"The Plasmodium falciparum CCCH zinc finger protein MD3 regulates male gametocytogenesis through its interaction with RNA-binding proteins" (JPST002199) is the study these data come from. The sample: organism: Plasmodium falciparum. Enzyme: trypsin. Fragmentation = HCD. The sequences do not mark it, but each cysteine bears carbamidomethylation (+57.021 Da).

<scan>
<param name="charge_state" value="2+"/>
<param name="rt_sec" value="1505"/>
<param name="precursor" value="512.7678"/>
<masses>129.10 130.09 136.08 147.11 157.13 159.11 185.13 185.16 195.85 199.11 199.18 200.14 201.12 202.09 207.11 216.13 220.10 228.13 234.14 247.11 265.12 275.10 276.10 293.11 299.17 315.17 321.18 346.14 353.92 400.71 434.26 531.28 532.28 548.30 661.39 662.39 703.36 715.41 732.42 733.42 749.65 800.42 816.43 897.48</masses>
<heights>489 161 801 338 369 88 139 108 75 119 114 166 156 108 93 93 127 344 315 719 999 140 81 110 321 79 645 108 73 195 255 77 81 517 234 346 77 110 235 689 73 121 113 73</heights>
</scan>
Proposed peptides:
1. EYALNISSK (99%)
Modifications: none | Elemental formula: C45H73N11O16 | Error: -2.6 ppm | Share of listed intensity explained: 65% | Bond coverage: 7 of 8 | Order not shown by the fragments: E1-Y2
Peak identities: 129.10 is y1-H2O | 130.09 is y1-NH3 | 136.08 is imm Y | 147.11 is y1 | 157.13 is int(AL-CO) | 185.13 is int(AL) | 200.14 is int(LN-CO) | 201.12 is int(IS) | 216.13 is y2-H2O | 228.13 is int(LN) | 234.14 is y2 | 265.12 is a2 | 275.10 is b2-H2O | 293.11 is b2 | 299.17 is int(ALN) | 321.18 is y3 | 346.14 is b3-H2O | 434.26 is y4 | 548.30 is y5 | 661.39 is y6 | 732.42 is y7